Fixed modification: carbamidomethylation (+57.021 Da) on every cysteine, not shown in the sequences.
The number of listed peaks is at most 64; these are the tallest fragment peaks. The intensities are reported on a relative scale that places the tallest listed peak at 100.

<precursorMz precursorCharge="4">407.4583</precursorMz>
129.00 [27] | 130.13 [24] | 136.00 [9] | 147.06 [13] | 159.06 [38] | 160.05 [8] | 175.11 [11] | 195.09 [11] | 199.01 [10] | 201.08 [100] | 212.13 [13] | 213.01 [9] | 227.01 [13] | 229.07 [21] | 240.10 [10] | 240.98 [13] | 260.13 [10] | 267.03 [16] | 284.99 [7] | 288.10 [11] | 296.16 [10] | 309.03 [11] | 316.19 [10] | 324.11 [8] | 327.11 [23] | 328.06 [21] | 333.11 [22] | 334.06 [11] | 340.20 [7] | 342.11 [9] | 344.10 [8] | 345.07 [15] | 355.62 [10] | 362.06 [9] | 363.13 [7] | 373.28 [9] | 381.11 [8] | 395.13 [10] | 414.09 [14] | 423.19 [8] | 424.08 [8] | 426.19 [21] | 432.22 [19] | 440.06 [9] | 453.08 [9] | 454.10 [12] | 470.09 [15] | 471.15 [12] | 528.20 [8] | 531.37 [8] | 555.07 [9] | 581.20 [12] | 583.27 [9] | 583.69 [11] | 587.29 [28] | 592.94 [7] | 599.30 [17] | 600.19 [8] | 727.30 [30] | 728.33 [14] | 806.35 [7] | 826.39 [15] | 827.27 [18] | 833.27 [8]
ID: QESVEDIVKEHWK (99%)
Mods: none
Share of listed intensity explained: 29%
Cleavages seen: 8 of 12
Annotated peaks:
y1	147.06
y2	333.11
y3	470.09
y4	599.30
y5	727.30
y6	826.39
y8++	528.20
b3	345.07
y1-H2O	129.00
y4-H2O	581.20
b2-NH3	240.98
b3-H2O	327.11
imm. W	159.06
y4 isotope	600.19
y5 isotope	728.33

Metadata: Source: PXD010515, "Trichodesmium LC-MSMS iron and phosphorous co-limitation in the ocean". Sample organism: Trichodesmium erythraeum IMS101. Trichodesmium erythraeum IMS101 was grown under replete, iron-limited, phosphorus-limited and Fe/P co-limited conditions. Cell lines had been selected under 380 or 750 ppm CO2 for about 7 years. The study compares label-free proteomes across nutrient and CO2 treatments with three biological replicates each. The sample: strain: IMS101. The digest was prepared with trypsin. Instrument | Orbitrap Fusion. Fragment m/z values are accurate only to about 0.5.